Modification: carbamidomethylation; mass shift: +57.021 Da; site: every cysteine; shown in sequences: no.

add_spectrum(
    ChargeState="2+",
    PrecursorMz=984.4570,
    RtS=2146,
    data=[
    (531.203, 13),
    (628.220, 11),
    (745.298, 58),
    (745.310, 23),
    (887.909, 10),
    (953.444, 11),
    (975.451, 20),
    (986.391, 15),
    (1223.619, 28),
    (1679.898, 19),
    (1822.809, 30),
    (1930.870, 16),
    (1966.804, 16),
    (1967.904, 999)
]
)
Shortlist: {"GKDDDDVPDFLSHSHGVK": 0.60}
Neutral mass: 1966.899 Da
Peaks accounted for: 1967.904: parent, 745.298: b7, 1223.619: y11, 975.451: parent-H2O 2+, 531.203: b5, 628.220: b6-H2O

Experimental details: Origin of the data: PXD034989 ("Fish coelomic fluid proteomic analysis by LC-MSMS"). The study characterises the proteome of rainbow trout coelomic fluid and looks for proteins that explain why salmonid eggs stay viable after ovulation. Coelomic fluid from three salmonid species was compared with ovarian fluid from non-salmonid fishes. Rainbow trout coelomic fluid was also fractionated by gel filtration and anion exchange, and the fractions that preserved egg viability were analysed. Digestion protease: trypsin. The instrument was timsTOF Pro.